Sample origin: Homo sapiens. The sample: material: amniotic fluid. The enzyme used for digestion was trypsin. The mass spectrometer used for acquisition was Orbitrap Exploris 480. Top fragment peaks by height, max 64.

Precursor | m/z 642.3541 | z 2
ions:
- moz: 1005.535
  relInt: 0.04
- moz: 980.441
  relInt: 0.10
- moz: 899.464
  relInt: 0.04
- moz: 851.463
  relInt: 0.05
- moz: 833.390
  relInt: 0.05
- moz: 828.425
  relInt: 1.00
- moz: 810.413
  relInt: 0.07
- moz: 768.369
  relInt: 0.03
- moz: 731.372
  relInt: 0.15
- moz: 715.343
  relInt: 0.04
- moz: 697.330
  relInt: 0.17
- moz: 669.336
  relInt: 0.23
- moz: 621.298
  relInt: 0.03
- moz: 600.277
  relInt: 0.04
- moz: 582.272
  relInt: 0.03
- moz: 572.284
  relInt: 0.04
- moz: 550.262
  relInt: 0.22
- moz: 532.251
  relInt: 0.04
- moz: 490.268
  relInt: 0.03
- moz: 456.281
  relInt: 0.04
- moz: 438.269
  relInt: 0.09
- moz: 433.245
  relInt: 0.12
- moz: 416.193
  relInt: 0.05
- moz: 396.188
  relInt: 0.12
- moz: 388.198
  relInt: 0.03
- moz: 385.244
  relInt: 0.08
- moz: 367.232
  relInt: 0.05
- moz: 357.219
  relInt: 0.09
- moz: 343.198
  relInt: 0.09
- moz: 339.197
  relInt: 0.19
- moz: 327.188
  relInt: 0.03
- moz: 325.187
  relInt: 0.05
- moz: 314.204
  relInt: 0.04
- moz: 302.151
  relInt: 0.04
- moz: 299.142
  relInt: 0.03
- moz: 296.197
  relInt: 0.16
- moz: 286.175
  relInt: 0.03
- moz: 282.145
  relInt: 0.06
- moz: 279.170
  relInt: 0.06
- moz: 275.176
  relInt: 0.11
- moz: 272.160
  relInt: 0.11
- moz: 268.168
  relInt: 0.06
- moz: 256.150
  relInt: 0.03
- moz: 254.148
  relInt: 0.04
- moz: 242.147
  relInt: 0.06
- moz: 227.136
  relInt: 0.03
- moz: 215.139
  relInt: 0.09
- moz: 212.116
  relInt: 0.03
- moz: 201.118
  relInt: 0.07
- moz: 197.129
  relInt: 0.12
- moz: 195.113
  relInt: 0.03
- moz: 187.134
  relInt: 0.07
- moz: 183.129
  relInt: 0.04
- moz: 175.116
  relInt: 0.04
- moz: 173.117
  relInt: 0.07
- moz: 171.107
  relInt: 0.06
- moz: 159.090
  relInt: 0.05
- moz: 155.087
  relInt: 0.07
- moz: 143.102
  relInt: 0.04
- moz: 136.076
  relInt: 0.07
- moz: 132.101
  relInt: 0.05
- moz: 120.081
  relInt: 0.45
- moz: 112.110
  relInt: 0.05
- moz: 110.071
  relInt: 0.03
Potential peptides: {"LTVAAPPSGGPGFL": "99%"}
Modified residues: none
Calculated monoisotopic mass: 1282.6921 Da
Precursor error: +1.2 ppm
Bonds covered: 9 of 13
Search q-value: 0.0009
Precursor neutral mass: 1282.694 Da
Order not fixed by the main ion series: L1-T2, P7-G9, P11-G12
Assigned peaks:
120.081 immonium F
132.101 y1
195.113 int. PP
197.129 b2-H2O
215.139 b2
254.148 int. TVA-H2O
272.160 int. TVA
279.170 y2
282.145 int. PPS
296.197 b3-H2O
302.151 int. PGF
314.204 b3
343.198 int. TVAA
367.232 b4-H2O
385.244 b4
396.188 int. PPSGG
433.245 y4
438.269 b5-H2O
456.281 b5
490.268 y5
731.372 y8
810.413 y9-H2O
828.425 y9
851.463 b10
899.464 y10
1005.535 b12